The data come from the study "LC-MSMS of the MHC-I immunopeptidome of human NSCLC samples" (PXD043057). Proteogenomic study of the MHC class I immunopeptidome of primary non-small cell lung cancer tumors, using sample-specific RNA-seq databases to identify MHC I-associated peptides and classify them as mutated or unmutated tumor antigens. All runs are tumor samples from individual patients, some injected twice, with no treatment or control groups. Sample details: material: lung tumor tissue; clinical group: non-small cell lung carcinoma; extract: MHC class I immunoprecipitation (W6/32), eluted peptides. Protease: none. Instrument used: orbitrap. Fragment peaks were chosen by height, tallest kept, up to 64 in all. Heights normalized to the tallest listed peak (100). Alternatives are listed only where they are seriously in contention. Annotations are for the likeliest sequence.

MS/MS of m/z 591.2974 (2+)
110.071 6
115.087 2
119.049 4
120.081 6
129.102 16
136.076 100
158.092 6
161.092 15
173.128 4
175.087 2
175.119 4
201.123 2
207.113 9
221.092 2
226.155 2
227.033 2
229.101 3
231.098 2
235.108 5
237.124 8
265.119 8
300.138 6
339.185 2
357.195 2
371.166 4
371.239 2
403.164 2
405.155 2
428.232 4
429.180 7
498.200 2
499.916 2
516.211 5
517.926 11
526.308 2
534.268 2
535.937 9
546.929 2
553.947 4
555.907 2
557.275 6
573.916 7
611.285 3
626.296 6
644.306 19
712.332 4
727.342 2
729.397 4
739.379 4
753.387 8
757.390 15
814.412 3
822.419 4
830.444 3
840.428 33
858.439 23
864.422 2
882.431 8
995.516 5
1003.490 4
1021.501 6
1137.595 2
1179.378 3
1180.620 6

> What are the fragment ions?
161.092	y2
226.155	b2
357.195	b3
428.232	b4
557.275	b5
644.306	b6
757.390	b7
858.439	b8
1021.501	b9
339.185	b3-H2O
626.296	b6-H2O
739.379	b7-H2O
840.428	b8-H2O
1003.490	b9-H2O
729.397	a7
830.444	a8
173.128	SI-CO internal
201.123	SI internal
207.113	YA-CO internal
229.101	PM internal
235.108	YA internal
237.124	TY-CO internal
265.119	TY internal
300.138	PMA internal
429.180	PMAE internal
516.211	PMAES internal
136.076	imm Y

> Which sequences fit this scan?
KPMAESITYAA (confidence 0.99)

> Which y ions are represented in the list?
y2.

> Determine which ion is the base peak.
m/z 136.076 = imm Y; the immonium ion of tyrosine.

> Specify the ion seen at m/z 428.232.
Peak at m/z 428.232, assigned b4: the first 4 residues (KPMA), charge 1+.